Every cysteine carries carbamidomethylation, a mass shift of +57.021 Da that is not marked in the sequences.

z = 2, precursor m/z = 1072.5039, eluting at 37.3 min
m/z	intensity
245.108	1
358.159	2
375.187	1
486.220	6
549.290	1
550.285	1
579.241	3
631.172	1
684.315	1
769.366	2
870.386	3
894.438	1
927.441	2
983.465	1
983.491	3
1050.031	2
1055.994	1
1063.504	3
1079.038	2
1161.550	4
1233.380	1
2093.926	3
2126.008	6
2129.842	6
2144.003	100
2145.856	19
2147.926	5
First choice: VEEQPTGELSFSAGYSSIDK 90%
Molecular formula: C93H142N22O36; Explained intensity: 70%; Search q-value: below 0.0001; From protein: Outer membrane protein assembly factor BamA (bamA, A0A0H3C9L0); Location: 433-452; Protein's organism: Caulobacter vibrioides; Neutral mass: 2142.993 Da
What each peak is:
2144.003: parent
486.220: b4
1161.550: y11
870.386: b8
1063.504: parent-H2O 2+
927.441: y9
358.159: b3
769.366: y7
684.315: b6
245.108: y2-NH3
549.290: y5
983.465: b9

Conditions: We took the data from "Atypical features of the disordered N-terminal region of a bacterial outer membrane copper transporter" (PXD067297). Sample: Caulobacter vibrioides NA1000. Conditions of this sample: strain: NA1000; medium: PYE. The proteins were cleaved with trypsin. MS/MS acquired on timsTOF Pro.